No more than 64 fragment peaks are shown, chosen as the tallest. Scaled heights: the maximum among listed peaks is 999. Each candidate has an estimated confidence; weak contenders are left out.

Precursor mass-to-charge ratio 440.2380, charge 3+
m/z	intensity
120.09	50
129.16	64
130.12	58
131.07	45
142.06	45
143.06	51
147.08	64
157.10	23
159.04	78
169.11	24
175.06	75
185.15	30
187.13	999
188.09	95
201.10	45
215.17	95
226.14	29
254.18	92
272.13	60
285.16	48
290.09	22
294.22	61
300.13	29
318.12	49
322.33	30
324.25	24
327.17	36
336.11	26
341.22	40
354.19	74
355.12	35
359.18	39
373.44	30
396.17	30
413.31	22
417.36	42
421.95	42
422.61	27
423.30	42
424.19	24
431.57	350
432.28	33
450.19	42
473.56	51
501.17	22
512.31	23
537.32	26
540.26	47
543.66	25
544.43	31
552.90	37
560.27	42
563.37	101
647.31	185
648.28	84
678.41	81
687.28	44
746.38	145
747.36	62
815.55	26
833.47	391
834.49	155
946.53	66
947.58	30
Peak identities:
147.08: y1
294.22: y2
560.27: y4
647.31: y5
746.38: y6
833.47: y7
417.36: y7++
946.53: y8
552.90: y10++
215.17: b2
272.13: b3
129.16: y1-H2O
413.31: y3-H2O
254.18: b3-H2O
187.13: a2
120.09: immonium F
648.28: y5 isotope
747.36: y6 isotope
834.49: y7 isotope
947.58: y8 isotope
Candidates, best first:
1. TIGTISVSEHFK (99%)
Formula: C59H95N15O19; Monoisotopic mass: 1317.6929 Da; Explained intensity: 56%; Protein: Endo-1,4-beta-xylanase (Ccel_0750, B8I7X1); Species: Ruminiclostridium cellulolyticum; Neutral mass: 1317.692 Da; Order taken from the database: T1-I2, E9-H10

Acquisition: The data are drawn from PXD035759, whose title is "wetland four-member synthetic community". Conditions of this sample: organism: Ruminiclostridium cellulolyticum + Desulfovibrio vulgaris + Methanospirillum hungatei + Methanosaeta concilii; strain: H10 + Hildenborough + JF-1 + GP6; material: cells (quad-culture cell pellet); medium: modified VM medium with 10 g/L cellulose. The digestion used trypsin. Mass spectrometer: LTQ Orbitrap Elite. Fragmentation method: HCD. Fragments were measured at unit resolution, so match them within 0.5 m/z.